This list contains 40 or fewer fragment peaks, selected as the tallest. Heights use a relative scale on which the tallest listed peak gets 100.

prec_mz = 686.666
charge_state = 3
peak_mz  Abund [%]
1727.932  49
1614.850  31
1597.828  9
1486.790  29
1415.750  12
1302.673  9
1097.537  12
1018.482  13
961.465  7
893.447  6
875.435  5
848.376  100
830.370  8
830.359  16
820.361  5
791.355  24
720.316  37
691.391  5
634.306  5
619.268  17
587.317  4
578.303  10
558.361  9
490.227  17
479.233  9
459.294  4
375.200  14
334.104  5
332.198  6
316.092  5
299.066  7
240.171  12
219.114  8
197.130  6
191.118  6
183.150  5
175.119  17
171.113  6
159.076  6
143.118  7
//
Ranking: {"AFIM[Oxidation]VLDSFGIGATEDAER": "almost certain, 99%"}
Mods: oxidation on M4
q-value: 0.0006
Observed mass: 2056.976 Da
Matched peaks:
mz,ion
175.119,y1
375.200,y3
490.227,y4
619.268,y5
720.316,y6
791.355,y7
848.376,y8
961.465,y9
1018.482,y10
219.114,b2
332.198,b3
479.233,b4
578.303,b5
691.391,b6
893.447,b8
1097.537,b10
830.359,y8-H2O
875.435,b8-H2O
191.118,a2
143.118,int(GI-CO)
171.113,int(GI)

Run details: Sample from Enterobacter cloacae. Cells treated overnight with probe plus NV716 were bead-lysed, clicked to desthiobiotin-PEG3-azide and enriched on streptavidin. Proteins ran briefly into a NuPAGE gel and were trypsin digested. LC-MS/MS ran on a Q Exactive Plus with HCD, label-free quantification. Recorded for this sample: strain: ATCC 23355; material: cell lysate; extract: streptavidin enrichment of click-labelled proteins. Proteins were subjected to digestion with trypsin. The peptides were measured on Q Exactive Plus. Note that fragments of known charge are reported as if singly charged.